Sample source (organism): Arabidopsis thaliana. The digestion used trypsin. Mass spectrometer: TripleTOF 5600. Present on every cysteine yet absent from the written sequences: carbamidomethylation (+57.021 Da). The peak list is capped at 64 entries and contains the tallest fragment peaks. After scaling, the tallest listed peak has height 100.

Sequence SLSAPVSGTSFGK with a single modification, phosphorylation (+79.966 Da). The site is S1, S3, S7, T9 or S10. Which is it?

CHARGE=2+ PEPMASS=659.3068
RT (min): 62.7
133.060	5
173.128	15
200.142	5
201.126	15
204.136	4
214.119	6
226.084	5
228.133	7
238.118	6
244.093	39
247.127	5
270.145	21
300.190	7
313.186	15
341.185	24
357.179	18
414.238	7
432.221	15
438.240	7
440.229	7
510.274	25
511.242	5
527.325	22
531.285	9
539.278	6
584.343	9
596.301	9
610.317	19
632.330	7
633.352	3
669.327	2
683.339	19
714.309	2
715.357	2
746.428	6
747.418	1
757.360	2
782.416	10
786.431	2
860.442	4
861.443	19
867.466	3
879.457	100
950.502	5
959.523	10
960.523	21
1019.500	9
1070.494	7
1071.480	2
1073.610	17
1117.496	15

The modification resides on S3; written in full, SLS(+79.97)APVSGTSFGK. b2 at 201.126 and y11 at 1117.496 can be matched with the modification on S3, but not with it on S1. It is S3, and not S7, that fits y9(2+) at 440.229, y7 at 683.339 and y9 at 879.457. Agreement with y6 at 596.301, y7 at 683.339 and y9 at 879.457 is found for S3 but not for T9.

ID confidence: high
Peak annotations:
ion	m/z
y2	204.14
y4	438.24
y5	539.28
y6	596.30
y7	683.34
y8	782.42
y9	879.46
y9(2+)	440.23
y10	950.50
y11	1117.50
b2	201.13
y9-H2O	861.44
y11-H3PO4	1019.50
y11-H3PO4(2+)	510.27
b3-H3PO4	270.15
b4-H3PO4	341.19
a2	173.13
parent-H3PO4(2+)	610.32